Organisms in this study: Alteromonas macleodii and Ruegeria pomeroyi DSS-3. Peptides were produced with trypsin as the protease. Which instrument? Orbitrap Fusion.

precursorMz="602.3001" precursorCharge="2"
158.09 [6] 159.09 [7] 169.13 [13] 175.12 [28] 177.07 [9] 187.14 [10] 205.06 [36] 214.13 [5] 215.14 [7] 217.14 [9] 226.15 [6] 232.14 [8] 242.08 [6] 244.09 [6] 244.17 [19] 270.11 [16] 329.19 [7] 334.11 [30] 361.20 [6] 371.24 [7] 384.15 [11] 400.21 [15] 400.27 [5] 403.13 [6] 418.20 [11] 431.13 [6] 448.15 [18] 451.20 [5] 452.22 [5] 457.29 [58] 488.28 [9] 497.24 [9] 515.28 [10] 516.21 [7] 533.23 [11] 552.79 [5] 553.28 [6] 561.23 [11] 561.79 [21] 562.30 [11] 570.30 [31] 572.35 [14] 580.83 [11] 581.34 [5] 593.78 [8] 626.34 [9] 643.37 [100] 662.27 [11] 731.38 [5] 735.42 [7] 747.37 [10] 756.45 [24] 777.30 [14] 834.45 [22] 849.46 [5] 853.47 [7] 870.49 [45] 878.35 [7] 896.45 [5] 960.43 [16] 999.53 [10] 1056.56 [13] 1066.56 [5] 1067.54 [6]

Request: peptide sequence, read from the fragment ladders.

With m/z 602.3001 and charge 2+, the precursor has a neutral mass of 1202.586 Da.

y series, reading in from the C-terminus, initial value water plus a proton (19.018):
y2 244.17: +225.15 = possibly K + P
y3 400.27: +156.10 = R
y4 457.29: +57.02 = G
y5 643.37: +186.08 = W
y6 756.45: +113.08 = L/I
y7 870.49: +114.04 = N
y8 999.53: +129.04 = E
y9 1056.56: +57.03 = G
Interval from the last y ion to the full peptide (MH+): 147.03 = M(+15.99)

b ions in order from the N-terminus, measured from a proton (1.007):
b2 205.06: +204.05 = possibly G + M(+15.99)
b3 334.11: +129.05 = E
b4 448.15: +114.04 = N
b5 561.23: +113.08 = L/I
b ion 960.43: +399.20 = residues not identified by this step
What is left from the last b ion to MH+ less water: 225.15 = possibly K + P

What the steps support is M(ox)GENLWGR<gap 225.15>; they leave the rest open. I and L are not distinguished.

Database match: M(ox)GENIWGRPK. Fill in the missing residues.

The gap of 225.15 is PK, calculated 225.148.
Peptide mass: 1202.587 Da (calculated).

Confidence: very strong
Peak identities:
- y2, 244.17
- y3, 400.27
- y4, 457.29
- y5, 643.37
- y6, 756.45
- y7, 870.49
- y8, 999.53
- y9, 1056.56
- b2, 205.06
- b3, 334.11
- b4, 448.15
- b5, 561.23
- b8, 960.43
- y2-H2O, 226.15
- y5-NH3, 626.34
- y7-NH3, 853.47
- b3-CH4SO, 270.11
- b4-CH4SO, 384.15
- b4-NH3, 431.13
- b5-CH4SO, 497.24
- a2, 177.07
- precursor-CH4SO++, 570.30
- precursor-NH3++, 593.78
- int. GR, 214.13
- int. EN, 244.09
- int. WGR, 400.21
- Imm-W, 159.09